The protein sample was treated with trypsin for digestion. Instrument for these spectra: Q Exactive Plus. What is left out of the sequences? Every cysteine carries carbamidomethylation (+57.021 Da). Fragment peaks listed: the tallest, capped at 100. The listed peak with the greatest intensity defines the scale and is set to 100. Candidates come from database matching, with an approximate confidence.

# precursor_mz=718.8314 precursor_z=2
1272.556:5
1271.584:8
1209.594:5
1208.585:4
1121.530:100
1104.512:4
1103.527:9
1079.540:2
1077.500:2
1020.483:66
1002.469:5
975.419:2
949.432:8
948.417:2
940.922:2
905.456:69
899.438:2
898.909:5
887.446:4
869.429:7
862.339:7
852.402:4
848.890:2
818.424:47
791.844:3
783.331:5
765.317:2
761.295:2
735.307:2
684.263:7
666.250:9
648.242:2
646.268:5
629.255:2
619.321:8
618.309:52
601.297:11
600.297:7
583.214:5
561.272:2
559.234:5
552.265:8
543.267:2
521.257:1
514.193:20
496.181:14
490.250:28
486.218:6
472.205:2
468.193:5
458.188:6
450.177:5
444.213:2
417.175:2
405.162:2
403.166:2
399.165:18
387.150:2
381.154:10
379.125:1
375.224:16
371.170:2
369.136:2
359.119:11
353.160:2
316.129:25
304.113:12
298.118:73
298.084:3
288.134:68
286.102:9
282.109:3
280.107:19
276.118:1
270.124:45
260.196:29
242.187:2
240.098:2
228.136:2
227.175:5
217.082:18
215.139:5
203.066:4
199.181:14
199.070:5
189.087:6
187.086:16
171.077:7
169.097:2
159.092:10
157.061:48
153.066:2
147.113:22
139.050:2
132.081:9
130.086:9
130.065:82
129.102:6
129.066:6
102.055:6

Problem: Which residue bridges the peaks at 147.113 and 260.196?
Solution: Gap of 113.083 observed, consistent with residue mass 113.084 for leucine or isoleucine (L/I).

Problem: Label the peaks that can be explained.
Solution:
y1 +K	147.113
y2 +I	260.196
y3 +D	375.224
y4 +D	490.250
y5 +Q	618.309
y7 +TV	818.424
y8 +S	905.456
y9 +D	1020.483
y10 +T	1121.530
y10²⁺	561.272
b2 +EW	316.129
b3 +T	417.175
y1-H2O	129.102
y1-NH3	130.086
y2-H2O	242.187
y5-H2O	600.297
y8-H2O	887.446
y9-H2O	1002.469
y10-H2O	1103.527
y10-NH3	1104.512
y10-H2O²⁺	552.265
b2-H2O	298.118
b3-H2O	399.165
b4-H2O	514.193
a1	102.055
a2	288.134
internal ST-H2O	171.077
internal ST	189.087
internal TD-H2O	199.070
internal DS	203.066
internal TD	217.082
internal VQ	228.136
internal TDS-H2O	286.102
internal TDS	304.113
internal QDD	359.119
internal TDST	405.162
internal VQDD	458.188
internal QDDI	472.205
immonium W	159.092

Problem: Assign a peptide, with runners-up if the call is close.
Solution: EWTDSTVQDDIK
Conf.: high

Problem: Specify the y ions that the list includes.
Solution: y1, y2, y3, y4, y5, y7, y8, y9 and y10.